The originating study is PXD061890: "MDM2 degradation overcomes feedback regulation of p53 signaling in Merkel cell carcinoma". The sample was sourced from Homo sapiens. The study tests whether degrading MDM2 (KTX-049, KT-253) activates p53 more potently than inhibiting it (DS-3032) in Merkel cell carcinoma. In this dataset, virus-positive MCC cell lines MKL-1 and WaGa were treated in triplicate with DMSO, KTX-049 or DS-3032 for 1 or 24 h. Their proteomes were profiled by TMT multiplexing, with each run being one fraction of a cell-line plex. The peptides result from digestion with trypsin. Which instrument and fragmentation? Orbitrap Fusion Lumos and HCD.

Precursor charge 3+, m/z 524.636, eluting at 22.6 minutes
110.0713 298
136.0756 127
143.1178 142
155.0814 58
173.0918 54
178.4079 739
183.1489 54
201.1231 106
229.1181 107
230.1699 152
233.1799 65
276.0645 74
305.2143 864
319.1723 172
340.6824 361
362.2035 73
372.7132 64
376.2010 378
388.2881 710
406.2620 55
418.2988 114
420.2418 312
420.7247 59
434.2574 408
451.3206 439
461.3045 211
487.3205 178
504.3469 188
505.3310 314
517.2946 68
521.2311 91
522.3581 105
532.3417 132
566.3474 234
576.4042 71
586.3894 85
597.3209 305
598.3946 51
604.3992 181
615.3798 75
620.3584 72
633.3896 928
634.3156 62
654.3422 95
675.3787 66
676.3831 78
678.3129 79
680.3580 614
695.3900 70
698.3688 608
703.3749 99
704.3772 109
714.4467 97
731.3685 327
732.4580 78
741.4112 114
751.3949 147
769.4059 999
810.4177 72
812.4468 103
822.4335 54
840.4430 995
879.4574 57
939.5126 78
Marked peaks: 136.0756 -> imm Y | 155.0814 -> internal TA-18 | 173.0918 -> internal TA | 305.2143 -> whole tag | 406.2620 -> a1 | 434.2574 -> b1 | 451.3206 -> y1 | 504.3469 -> y2-18 | 505.3310 -> y2-17 | 522.3581 -> y2 | 597.3209 -> b2 | 615.3798 -> y3-18 | 633.3896 -> y3 | 680.3580 -> b3-18 | 698.3688 -> b3 | 714.4467 -> y4-18 | 732.4580 -> y4 | 741.4112 -> a4 | 751.3949 -> b4-18 | 769.4059 -> b4 | 812.4468 -> a5 | 822.4335 -> b5-18 | 840.4430 -> b5 | 939.5126 -> b6
Call: [TMTpro]-EYTAAVE[Dehydrated]AK[TMTpro] [good, 85%]
Mods: a TMTpro tag on the N-terminus, dehydration on E7 and a TMTpro tag on K9
Intensity explained: 55%
Cleavages seen: 8 of 8
Source protein: Prohibitin-2 (PHB2, Q99623)
Organism: Homo sapiens
Observed mass: 1570.886 Da
Order not shown by the fragments: none